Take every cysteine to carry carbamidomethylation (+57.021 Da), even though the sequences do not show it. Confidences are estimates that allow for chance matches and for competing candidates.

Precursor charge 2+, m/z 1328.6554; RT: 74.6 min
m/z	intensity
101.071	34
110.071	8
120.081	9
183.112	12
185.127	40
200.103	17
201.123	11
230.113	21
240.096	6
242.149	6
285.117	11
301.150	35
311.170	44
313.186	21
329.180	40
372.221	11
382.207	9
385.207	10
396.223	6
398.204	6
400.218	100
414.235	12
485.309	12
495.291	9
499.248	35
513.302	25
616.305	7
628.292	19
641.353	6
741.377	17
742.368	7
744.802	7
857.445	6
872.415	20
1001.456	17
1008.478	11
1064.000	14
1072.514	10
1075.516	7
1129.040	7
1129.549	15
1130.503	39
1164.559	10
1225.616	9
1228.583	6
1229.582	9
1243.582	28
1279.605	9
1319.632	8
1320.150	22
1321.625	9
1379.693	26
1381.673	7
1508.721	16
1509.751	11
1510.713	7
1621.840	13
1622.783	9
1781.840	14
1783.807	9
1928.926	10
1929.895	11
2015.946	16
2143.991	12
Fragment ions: 185.127 (y1), 385.207 (y3), 499.248 (y4), 628.292 (y5), 741.377 (y6), 872.415 (y7), 1001.456 (y8), 1130.503 (y9), 1243.582 (y10), 1379.693 (y11), 1508.721 (y12), 1621.840 (y13), 1781.840 (y14), 1928.926 (y15), 2015.946 (y16), 1008.478 (y16 2+), 2143.991 (y17), 1072.514 (y17 2+), 1129.040 (y18 2+), 1164.559 (y19 2+), 1228.583 (y20 2+), 201.123 (b2), 329.180 (b3), 400.218 (b4), 513.302 (b5), 641.353 (b6), 1064.000 (y17-NH3 2+), 183.112 (b2-H2O), 311.170 (b3-H2O), 382.207 (b4-H2O), 495.291 (b5-H2O), 857.445 (b8-H2O), 372.221 (a4), 485.309 (a5), 1319.632 (prec-H2O 2+), 1320.150 (prec-NH3 2+), 200.103 (internal QA), 230.113 (internal TQ), 242.149 (internal IQ), 301.150 (internal TQA), 313.186 (internal QAI), 414.235 (internal TQAI), 101.071 (Imm-Q), 120.081 (Imm-F), 1129.549 (y18 2+ isotope)
Leading candidate: VTQAIQSFCLEK(+8.01)IEEMLENAER(+10.01) (prob. 99%)
PTMs: a heavy SILAC label on K12 and a heavy SILAC label on R22
Chemical formula: C100[13C]12H184N24[15N]6O39S2
Calculated monoisotopic mass: 2655.3003 Da
Mass error: -1.5 ppm
Bonds covered: 19 of 21
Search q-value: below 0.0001
Protein match: Double-strand break repair protein MRE11 (MRE11, P49959)

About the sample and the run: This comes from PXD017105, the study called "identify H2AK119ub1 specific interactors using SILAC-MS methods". The sample under study is from Homo sapiens. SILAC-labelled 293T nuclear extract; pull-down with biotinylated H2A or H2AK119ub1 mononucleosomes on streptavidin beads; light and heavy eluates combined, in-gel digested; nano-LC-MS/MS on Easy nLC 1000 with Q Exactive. Experimental condition: strain: HEK293T; material: nuclear extract pull-down; extract: mononucleosome pull-down, in-gel digest; bait: H2AK119ub1 mononucleosome and unmodified H2A mononucleosome mixed. Cleaved with trypsin. Acquisition details: instrument Q Exactive, fragmentation HCD.